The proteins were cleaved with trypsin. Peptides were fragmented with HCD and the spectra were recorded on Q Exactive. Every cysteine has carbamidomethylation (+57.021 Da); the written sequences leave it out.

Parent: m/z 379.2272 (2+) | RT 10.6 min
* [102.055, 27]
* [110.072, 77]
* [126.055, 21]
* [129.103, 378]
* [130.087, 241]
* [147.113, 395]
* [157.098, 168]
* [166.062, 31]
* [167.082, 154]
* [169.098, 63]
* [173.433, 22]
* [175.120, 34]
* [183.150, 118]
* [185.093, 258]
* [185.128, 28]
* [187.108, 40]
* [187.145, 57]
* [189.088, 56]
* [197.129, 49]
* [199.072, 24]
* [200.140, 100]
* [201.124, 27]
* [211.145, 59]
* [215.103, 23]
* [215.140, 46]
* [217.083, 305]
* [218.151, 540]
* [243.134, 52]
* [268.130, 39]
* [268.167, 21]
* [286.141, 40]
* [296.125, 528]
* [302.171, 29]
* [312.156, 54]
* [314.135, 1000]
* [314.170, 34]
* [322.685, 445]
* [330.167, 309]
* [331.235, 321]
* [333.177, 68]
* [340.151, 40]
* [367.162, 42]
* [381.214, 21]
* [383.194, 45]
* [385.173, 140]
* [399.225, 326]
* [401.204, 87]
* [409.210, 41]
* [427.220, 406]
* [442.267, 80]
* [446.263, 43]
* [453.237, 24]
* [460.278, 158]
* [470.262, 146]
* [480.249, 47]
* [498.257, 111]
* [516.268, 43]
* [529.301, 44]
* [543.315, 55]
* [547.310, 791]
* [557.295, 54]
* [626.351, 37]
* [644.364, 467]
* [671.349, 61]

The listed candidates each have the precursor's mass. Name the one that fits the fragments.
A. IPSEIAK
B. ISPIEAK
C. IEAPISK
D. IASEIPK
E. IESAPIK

Candidate A.

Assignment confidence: 99%
Fragment assignments: 314.135 = int(PSE), 547.310 = y5, 218.151 = y2, 296.125 = int(PSE-18), 644.364 = y6, 322.685 = y6^2+, 427.220 = b4, 147.113 = y1, 129.103 = y1-18, 399.225 = a4, 331.235 = y3, 330.167 = int(SEI), 217.083 = int(SE), 185.093 = int(PS), 130.087 = y1-17, 157.098 = int(PS-28), 460.278 = y4, 167.082 = int(PS-18), 183.150 = a2, 498.257 = int(PSEIA), 200.140 = y2-18, 401.204 = int(SEIA), 442.267 = y4-18, 211.145 = b2, 189.088 = int(SE-28), 312.156 = int(SEI-18), 243.134 = int(EI), 215.140 = int(EI-28), 529.301 = y5-18, 409.210 = b4-18, 626.351 = y6-18, 314.170 = y6-17^2+, 185.128 = int(IA), 102.055 = imm E, 201.124 = y2-17, 199.072 = int(SE-18)